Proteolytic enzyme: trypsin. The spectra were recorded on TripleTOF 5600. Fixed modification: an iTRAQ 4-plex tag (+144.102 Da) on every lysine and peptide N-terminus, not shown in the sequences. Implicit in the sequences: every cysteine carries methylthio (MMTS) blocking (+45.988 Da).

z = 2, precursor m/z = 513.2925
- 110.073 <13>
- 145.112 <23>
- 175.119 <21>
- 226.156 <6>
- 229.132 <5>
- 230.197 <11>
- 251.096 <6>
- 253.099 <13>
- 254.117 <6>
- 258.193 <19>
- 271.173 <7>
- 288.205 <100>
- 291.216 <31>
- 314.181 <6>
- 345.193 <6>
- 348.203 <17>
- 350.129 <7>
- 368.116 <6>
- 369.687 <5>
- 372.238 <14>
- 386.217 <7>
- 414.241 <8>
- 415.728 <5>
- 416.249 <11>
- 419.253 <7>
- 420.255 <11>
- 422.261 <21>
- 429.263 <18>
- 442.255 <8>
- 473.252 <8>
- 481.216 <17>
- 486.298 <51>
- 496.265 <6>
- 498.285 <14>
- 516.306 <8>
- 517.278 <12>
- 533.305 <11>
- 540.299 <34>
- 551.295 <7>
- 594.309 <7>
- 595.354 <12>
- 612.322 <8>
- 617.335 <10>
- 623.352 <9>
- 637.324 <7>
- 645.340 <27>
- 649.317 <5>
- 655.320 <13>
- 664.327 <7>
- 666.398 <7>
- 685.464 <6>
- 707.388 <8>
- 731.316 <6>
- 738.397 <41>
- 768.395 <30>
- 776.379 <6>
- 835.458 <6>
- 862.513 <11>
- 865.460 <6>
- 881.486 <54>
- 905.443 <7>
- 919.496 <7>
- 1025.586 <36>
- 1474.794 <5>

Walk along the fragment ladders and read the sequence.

The precursor appears at m/z 513.2925 with charge 2+; its neutral mass is 1024.570 Da.

y-ion ladder, read starting at the C-terminus, from H2O plus a proton (19.018):
y1 175.119: +156.101 = R
y2 288.205: +113.086 = L/I
y4 540.299: +252.094 = possibly D + H (order not shown)
y5 655.320: +115.021 = D
y6 768.395: +113.075 = L/I
Final y -> MH+: 257.18 = L/I with the terminal +144.10

b fragments, read from the N-terminus, starting with one proton (1.007):
b1 258.193: +257.186 = L/I with the terminal +144.10
b3 486.298: +228.105 = possibly D + L/I, or E + V, or M + P, or N + N (order not shown)
b4 623.352: +137.054 = H
b5 738.397: +115.045 = D
Last b ion to whole peptide (MH+, less water): 269.17 = possibly L/I + R (order not shown)

The matched sequence, LLDHDIR, has a theoretical mass of 1024.579 Da. The ladders do not distinguish L from I.

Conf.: 0.99
Annotation: 288.205 is y2, 486.298 is b3, 738.397 is b5, 1025.586 is prec, 540.299 is y4, 768.395 is y6, 175.119 is y1, 258.193 is b1, 110.073 is imm. H, 655.320 is y5, 230.197 is a1, 623.352 is b4, 271.173 is y2-NH3